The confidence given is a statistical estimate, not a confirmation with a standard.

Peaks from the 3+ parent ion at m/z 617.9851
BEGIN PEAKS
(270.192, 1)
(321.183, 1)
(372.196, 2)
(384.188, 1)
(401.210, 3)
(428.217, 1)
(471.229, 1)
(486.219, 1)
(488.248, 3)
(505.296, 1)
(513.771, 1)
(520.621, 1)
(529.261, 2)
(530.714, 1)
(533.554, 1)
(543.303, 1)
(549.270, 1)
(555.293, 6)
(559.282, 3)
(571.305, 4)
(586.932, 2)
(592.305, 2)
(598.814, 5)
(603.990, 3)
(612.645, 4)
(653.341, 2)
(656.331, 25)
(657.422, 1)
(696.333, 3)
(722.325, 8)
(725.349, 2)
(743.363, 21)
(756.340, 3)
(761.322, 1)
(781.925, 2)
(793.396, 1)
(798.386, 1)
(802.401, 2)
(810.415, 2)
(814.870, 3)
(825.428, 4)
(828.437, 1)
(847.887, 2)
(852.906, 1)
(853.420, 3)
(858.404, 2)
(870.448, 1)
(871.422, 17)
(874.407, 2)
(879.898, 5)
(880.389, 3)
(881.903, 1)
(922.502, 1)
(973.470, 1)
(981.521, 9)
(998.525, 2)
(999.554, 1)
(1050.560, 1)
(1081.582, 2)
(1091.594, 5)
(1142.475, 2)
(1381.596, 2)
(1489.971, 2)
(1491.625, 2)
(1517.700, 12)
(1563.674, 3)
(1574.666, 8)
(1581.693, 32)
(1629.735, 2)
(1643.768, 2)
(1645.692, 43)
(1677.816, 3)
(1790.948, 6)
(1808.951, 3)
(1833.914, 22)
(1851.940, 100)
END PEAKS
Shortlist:
* IRDW[+31.9898]HLKQSPASPER - 0.70
Measured neutral mass: 1850.933 Da
Peak annotations: y3 at 401.210, y4 at 488.248, y5 at 559.282, y6 at 656.331, y7 at 743.363, y8 at 871.422, b2 at 270.192, b6 at 853.420, b7 at 981.521, b8++ at 555.293, b9++ at 598.814, b14 at 1677.816, y3-NH3 at 384.188, y7-H2O at 725.349, b5-H2O at 722.325, a6 at 825.428, p at 1851.940

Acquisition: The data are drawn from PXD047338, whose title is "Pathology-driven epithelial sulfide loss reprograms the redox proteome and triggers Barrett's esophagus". Biological source: Homo sapiens. Sample details: material: esophageal biopsy. The protease here was trypsin. Measured on timsTOF Pro 2.